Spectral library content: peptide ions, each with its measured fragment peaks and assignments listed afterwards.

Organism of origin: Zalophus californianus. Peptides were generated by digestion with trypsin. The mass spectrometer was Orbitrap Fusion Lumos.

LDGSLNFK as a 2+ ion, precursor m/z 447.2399
(780.392, 999)[y7]  (763.374, 180)[y7-NH3]  (762.382, 215)[y7-H2O]  (665.365, 898)[y6]  (648.343, 78)[y6-NH3]  (647.355, 81)[y6-H2O]
(634.286, 80)  (608.344, 131)[y5]  (521.312, 217)[y4]  (519.260, 78)  (504.285, 72)[y4-NH3]  (487.218, 90)
(474.237, 100)  (469.207, 69)  (408.227, 587)[y3]  (391.200, 329)[y3-NH3]  (373.183, 113)  (372.191, 125)[int(GSLN)]
(363.206, 81)  (355.164, 179)[b4-H2O]  (346.179, 77)  (327.168, 128)  (315.169, 69)[int(SLN)]  (294.183, 689)[y2]
(276.172, 81)[y2-H2O]  (262.120, 87)[int(NF)]  (260.089, 252)[int(DGS)]  (242.079, 95)[int(DGS-H2O)]  (240.136, 146)  (234.125, 181)[int(NF-CO)]
(229.120, 347)[b2]  (228.136, 198)[int(LN)]  (201.125, 657)[a2]  (183.114, 567)  (175.120, 80)  (157.134, 223)
(147.114, 248)[y1]  (130.087, 80)[y1-NH3]  (129.103, 195)[y1-H2O]  (120.081, 78)[imm. F]
Posterior probability: 99%

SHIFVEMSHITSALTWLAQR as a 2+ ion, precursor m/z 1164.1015
(1991.035, 94)[y17 isotope]  (1990.029, 65)[y17]  (1843.965, 103)[y16 isotope]  (1842.960, 78)[y16]  (1744.894, 213)[y15 isotope]  (1743.890, 173)[y15]
(1614.849, 157)[y14]  (1483.808, 235)[y13]  (1396.774, 226)[y12]  (1259.717, 251)[y11]  (1181.589, 46)[b10]  (1146.632, 422)[y10]
(1068.501, 45)[b9]  (1050.490, 58)[b9-H2O]  (1045.584, 134)[y9]  (1040.506, 44)[a9]  (958.550, 75)[y8]  (931.439, 59)[b8]
(913.430, 54)[b8-H2O]  (887.515, 69)[y7]  (844.409, 102)[b7]  (774.430, 89)[y6]  (713.364, 193)[b6]  (673.382, 81)[y5]
(584.323, 149)[b5]  (556.329, 63)[a5]  (487.302, 67)[y4]  (485.254, 300)[b4]  (457.258, 69)[a4]  (426.216, 84)
(374.217, 76)[y3]  (338.184, 781)[b3]  (320.174, 66)[b3-H2O]  (261.161, 46)[int(IF)]  (251.152, 50)[int(HI)]  (225.099, 999)[b2]
(208.073, 87)  (197.104, 61)[a2]  (175.120, 103)[y1]  (110.072, 75)[imm. H]
Posterior probability: 99%

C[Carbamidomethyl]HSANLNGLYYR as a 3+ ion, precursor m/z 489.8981
(995.498, 95)[y8-NH3]  (988.401, 88)  (785.396, 301)[y6]  (768.376, 191)[y6-NH3]  (765.880, 138)  (750.370, 99)
(683.298, 260)[b6]  (682.462, 94)  (682.333, 93)  (671.354, 456)[y5]  (614.335, 178)[y4]  (570.211, 549)[b5]
(553.177, 90)  (501.248, 999)[y3]  (497.601, 88)  (464.256, 93)  (438.164, 112)  (385.130, 129)[b3]
(338.183, 340)[y2]  (321.157, 150)[y2-NH3]  (319.640, 154)  (298.098, 517)[b2]  (281.071, 178)  (240.132, 100)
(199.183, 71)  (187.144, 237)  (185.165, 109)  (183.149, 82)  (178.298, 150)  (175.119, 510)[y1]
(173.129, 132)  (143.118, 83)  (141.065, 67)  (136.076, 724)[imm. Y]  (133.058, 57)  (129.102, 98)
(128.821, 60)  (110.078, 57)  (110.071, 285)[imm. H]  (104.142, 53)
Posterior probability: 99%

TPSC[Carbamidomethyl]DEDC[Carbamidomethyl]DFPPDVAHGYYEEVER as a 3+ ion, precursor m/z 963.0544
(1660.770, 260)[y14]  (1563.710, 364)[y13]  (1356.695, 99)  (1351.627, 191)[y11]  (1252.558, 443)[y10]  (1227.404, 96)[b10]
(1181.530, 549)[y9]  (1080.327, 258)[b9]  (1044.468, 999)[y8]  (987.442, 168)[y7]  (979.276, 103)  (830.888, 823)[y14 2+]
(824.383, 182)[y6]  (782.362, 229)[y13 2+]  (704.223, 136)[int(PSC[Carbamidomethyl]DED)]  (591.267, 233)[y9 2+]  (586.331, 158)  (561.200, 139)[b5]
(532.275, 148)[y4]  (520.137, 106)[int(C[Carbamidomethyl]DED)]  (480.248, 166)[int(PPDVA)]  (460.150, 159)[int(PSC[Carbamidomethyl]D)]  (452.250, 135)  (409.211, 154)[int(PPDV)]
(403.233, 106)[y3]  (391.090, 98)[int(DC[Carbamidomethyl]D)]  (381.215, 145)  (339.168, 111)  (310.141, 347)[int(PPD)]  (301.188, 423)
(276.066, 173)[int(C[Carbamidomethyl]D)]  (204.135, 97)  (202.082, 253)  (199.108, 215)[b2]  (175.119, 304)[y1]  (171.113, 258)[a2]
(159.092, 121)  (138.055, 127)  (120.081, 289)[imm. F]  (110.071, 249)[imm. H]
Posterior probability: 99%

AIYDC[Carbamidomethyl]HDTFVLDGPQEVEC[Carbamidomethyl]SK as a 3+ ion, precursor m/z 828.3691
(1261.578, 241)[y11]  (1222.523, 550)[b10]  (1195.522, 267)  (1194.529, 183)[a10]  (1148.496, 559)[y10]  (1123.457, 932)[b9]
(1105.445, 499)[b9-H2O]  (1095.461, 305)[a9]  (1038.407, 241)  (1033.467, 813)[y9]  (1010.385, 198)  (976.408, 896)
(958.380, 353)[b8-H2O]  (939.332, 242)  (879.391, 282)[y7]  (875.340, 524)[b7]  (862.368, 492)[y7-NH3]  (792.262, 215)
(760.310, 195)[b6]  (751.332, 895)[y6]  (733.320, 297)[y6-H2O]  (691.216, 227)  (622.289, 863)[y5]  (523.221, 875)[y4]
(505.210, 393)[y4-H2O]  (488.726, 476)[y8 2+]  (394.177, 843)[y3]  (355.163, 277)[int(PQE)]  (283.141, 183)[int(GPQ)]  (242.150, 189)
(234.145, 399)[y2]  (229.119, 197)[int(LD)]  (226.119, 401)[int(PQ)]  (185.129, 305)[b2]  (157.134, 999)[a2]  (147.113, 217)[y1]
(136.076, 523)[imm. Y]  (127.086, 198)  (120.081, 390)[imm. F]  (110.071, 202)[imm. H]
Posterior probability: 99%